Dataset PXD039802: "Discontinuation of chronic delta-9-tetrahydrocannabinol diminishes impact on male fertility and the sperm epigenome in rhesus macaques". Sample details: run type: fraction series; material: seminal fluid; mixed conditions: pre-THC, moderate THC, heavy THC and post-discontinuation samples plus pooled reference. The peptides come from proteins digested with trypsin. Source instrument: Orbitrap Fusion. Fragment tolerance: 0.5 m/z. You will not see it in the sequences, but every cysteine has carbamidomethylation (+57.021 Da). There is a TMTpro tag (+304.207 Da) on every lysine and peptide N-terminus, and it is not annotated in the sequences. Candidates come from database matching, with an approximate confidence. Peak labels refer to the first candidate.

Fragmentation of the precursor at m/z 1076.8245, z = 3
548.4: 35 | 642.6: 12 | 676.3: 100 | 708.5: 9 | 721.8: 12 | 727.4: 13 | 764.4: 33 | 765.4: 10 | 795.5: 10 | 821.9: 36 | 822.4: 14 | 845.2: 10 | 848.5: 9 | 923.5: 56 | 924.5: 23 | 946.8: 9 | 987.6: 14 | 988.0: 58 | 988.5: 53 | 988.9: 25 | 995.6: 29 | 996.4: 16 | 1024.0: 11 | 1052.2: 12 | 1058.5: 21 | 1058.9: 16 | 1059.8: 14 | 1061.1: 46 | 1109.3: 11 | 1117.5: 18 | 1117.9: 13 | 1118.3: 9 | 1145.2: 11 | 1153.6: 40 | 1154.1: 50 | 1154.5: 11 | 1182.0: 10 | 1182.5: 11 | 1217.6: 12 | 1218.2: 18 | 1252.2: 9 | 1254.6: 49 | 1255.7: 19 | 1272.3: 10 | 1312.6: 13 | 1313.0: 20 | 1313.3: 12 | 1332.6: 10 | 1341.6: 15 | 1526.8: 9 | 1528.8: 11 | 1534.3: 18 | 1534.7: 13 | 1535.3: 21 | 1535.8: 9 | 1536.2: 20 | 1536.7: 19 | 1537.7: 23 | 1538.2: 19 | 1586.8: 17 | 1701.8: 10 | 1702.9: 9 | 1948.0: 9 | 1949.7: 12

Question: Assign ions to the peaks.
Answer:
y2 +PK 548.4
y3 +C 708.5
y4 +S 795.5
y6 +EA 995.6
y9 +GSD 1254.6
y12 +CGD 1586.8
y13 +D 1701.8
y16++ +GKD 1153.6
y20+++ 946.8
b5 923.5
b8++ +GKD 764.4
b9++ +D 821.9
b12++ +CGD 988.0
b15++ +GSD 1117.5
b16++ +E 1182.5
b17++ +A 1217.6
y5-H2O 848.5
b18-H2O++ 1252.2
b5 13C 924.5
y9 13C 1255.7
y13 13C 1702.9

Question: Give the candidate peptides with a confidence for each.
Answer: SQQCDGKDDCGDGSDEASCPK 99%